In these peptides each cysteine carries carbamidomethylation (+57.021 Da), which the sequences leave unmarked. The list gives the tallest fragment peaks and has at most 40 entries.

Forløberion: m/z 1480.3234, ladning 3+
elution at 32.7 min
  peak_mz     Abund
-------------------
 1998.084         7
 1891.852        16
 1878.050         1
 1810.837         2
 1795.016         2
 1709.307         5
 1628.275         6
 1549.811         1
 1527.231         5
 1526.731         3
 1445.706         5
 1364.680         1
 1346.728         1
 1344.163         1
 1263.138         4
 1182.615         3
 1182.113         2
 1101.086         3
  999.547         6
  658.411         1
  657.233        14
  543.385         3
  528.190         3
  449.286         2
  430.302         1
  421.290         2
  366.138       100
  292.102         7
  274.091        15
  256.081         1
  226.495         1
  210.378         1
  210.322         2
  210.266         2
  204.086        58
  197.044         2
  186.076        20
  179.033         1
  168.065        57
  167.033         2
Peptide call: VVLHPN[Glycan:HexNAc6Hex7NeuAc1]YSQVDIGLIK - good
Modified residues: an N-glycan of composition HexNAc6Hex7NeuAc1 on N6
Chemical formula: C184H300N28O96
Matched intensity: 84%
Fragment assignments: HexHexNAc oxonium 366.14, HexNAc oxonium 204.09, HexNAc-2H2O oxonium 168.07, HexNAc-H2O oxonium 186.08, NeuAc-H2O oxonium 274.09, HexHexNAcNeuAc oxonium 657.23, NeuAc oxonium 292.10, Y1 1998.08, Y1^2 999.55, Y4^2 1263.14, Y3^2 13C 1182.62, Hex2HexNAc oxonium 528.19, Y2^2 1101.09, y5 543.39, b4 449.29, Y3^2 1182.11, Y0 1795.02, a4 421.29, y4 430.30, Y5^2 1344.16, y12 1346.73, y6 658.41

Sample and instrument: Sample details: material: plasma. Protease used: trypsin. MS/MS fragmentation: HCD.